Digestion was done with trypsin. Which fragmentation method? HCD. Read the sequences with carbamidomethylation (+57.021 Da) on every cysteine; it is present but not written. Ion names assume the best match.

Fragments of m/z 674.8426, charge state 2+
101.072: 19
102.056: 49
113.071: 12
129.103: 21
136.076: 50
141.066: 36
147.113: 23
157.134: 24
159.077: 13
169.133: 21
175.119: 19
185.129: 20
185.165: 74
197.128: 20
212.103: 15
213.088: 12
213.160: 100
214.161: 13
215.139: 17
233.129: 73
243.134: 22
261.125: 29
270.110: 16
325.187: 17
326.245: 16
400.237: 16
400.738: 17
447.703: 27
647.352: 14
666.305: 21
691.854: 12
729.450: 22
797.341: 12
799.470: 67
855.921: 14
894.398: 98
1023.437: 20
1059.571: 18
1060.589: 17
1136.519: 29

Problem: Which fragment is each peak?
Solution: 102.056 immonium E, 129.103 y1-18, 147.113 y1, 185.165 a2, 213.160 b2, 214.161 b2 isotope, 326.245 b3, 447.703 y9^2+, 666.305 y7, 797.341 y8, 894.398 y9, 1023.437 y10, 1136.519 y11

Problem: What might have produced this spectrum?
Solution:
#1 IVIEPMSSSSGNK: 99%

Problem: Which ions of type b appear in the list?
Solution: b2 and b3.

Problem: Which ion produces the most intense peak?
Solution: You are looking at b2 at m/z 213.160, which corresponds to the first 2 residues (IV), charge 1+.

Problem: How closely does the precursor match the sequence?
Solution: Using the theoretical m/z of 674.8425, one obtains an error of +0.2 ppm.